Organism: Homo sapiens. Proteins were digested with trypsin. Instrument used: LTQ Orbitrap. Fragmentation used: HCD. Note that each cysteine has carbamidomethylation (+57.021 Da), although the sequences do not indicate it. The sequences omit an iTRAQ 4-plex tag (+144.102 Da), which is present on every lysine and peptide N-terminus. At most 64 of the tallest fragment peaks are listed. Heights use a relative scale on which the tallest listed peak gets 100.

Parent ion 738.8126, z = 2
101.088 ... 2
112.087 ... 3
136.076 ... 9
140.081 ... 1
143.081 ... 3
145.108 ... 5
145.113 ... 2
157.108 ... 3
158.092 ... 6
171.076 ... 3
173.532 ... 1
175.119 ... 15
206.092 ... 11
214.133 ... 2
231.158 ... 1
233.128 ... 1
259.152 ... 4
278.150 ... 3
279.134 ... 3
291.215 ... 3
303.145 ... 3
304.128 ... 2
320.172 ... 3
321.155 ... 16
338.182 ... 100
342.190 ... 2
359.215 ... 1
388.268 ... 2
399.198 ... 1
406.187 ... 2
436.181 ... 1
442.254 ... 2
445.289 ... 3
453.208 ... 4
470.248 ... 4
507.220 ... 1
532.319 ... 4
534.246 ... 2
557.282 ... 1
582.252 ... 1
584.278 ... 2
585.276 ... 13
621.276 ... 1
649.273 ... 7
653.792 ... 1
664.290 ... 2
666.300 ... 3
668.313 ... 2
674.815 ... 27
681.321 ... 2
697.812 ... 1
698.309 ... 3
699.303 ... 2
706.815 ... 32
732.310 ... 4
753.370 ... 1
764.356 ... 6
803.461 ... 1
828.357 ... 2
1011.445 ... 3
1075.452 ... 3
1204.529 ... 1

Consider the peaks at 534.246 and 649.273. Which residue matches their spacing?
The interval measures 115.027 and matches aspartate (D), residue mass 115.027.

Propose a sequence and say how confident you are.
  NM[Oxidation]QDM[Oxidation]VEDYR - 99%

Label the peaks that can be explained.
y(1)	175.12
y(2)	338.18
y(3)	453.21
y(4)	582.25
y(5)	681.32
y(6)	828.36
b(1)	259.15
b(2)	406.19
b(3)	534.25
b(4)	649.27
y(1)-H2O	157.11
y(1)-NH3	158.09
y(2)-H2O	320.17
y(2)-NH3	321.16
y(3)-NH3	436.18
y(5)-NH3	664.29
y(6)-CH4SO	764.36
b(2)-CH4SO	342.19
b(3)-CH4SO	470.25
b(4)-CH4SO	585.28
b(5)-CH4SO	732.31
b(8)-CH4SO	1075.45
a(1)	231.16
a(4)	621.28
p-CH4SO 2+	706.82
Imm-R-NH3	112.09
Imm-Y	136.08
whole tag	145.11

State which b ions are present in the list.
b1, b2, b3 and b4.

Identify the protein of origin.
Keratin, type II cytoskeletal 1 (KRT1, P04264), residues 258 to 267.